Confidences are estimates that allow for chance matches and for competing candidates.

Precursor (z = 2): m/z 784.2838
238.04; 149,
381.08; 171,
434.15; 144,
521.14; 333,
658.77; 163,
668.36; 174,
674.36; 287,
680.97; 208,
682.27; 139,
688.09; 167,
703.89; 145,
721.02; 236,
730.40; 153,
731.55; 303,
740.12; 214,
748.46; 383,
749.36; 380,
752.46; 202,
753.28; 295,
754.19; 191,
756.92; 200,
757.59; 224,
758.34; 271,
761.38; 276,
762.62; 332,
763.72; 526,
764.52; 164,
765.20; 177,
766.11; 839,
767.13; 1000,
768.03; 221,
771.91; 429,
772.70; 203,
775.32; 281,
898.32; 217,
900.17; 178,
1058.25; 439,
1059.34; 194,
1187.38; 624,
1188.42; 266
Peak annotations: 434.15 (y3 +C(cam)VR) | 521.14 (y4 +S) | 668.36 (y5 +F) | 898.32 (y7 +DD) | 1058.25 (y8 +C(cam)) | 1187.38 (y9 +E) | 674.36 (y10 2+ +C(cam)) | 381.08 (b2 +(cam)-YC(cam)) | 900.17 (b6) | 765.20 (y6-H2O) | 767.13 (b5-H2O) | 775.32 (parent-H2O 2+) | 768.03 (b5-H2O iso1) | 1059.34 (y8 iso1) | 1188.42 (y9 iso1)
Shortlist:
1. (cam)-YC(cam)EC(cam)DDFSC(cam)VR | probable
Modifications: carbamidomethylation on the N-terminus, carbamidomethylation on C2, carbamidomethylation on C4 and carbamidomethylation on C9 | Monoisotopic mass: 1566.5537 Da | Matched intensity: 41% | Bond coverage: 7 of 10 | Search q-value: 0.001 | Measured neutral mass: 1566.553 Da | Order not fixed by the main ion series: C9-R11

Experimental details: Cleaved with trypsin. MS2 fragmentation method: CID. The fragment scans are low resolution (about ±0.5 m/z).